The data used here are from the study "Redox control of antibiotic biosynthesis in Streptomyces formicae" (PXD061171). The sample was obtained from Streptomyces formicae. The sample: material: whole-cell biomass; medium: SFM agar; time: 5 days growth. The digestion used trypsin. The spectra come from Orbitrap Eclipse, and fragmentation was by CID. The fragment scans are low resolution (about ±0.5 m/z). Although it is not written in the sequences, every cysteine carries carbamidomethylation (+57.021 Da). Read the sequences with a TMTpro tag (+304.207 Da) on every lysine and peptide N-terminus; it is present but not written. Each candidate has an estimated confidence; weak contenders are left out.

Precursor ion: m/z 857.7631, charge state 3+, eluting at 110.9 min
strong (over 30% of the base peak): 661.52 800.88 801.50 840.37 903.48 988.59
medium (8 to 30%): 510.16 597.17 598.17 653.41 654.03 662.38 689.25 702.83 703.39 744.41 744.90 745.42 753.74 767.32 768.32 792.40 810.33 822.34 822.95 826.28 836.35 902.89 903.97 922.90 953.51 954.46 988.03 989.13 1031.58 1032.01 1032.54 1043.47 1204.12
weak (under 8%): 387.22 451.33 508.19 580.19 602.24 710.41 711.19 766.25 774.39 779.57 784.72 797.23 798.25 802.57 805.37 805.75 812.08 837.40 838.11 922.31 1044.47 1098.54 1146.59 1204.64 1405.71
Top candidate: GEGLPADVDFVTLVSGLSDGGDF
Estimated probability: 0.90
Share of listed intensity explained: 37%
Bonds covered: 9 of 22
Neutral mass: 2570.267 Da
Stretches of unproven order: G1-L4, P5-V8, D9-V11, V14-S15, D19-F23
Fragment matches: {"510.16": "y5", "597.17": "y6", "598.17": "y6 M+1", "661.52": "b4", "662.38": "b4 M+1", "702.83": "b11²⁺", "710.41": "y7", "744.41": "b12-H2O²⁺", "753.74": "b12²⁺", "767.32": "y8", "800.88": "b13-H2O²⁺", "805.37": "y16-H2O²⁺", "810.33": "b13²⁺", "836.35": "y9-H2O", "903.48": "b15²⁺", "953.51": "y10", "954.46": "y10 M+1", "988.03": "b17²⁺", "1031.58": "b18²⁺", "1043.47": "b8"}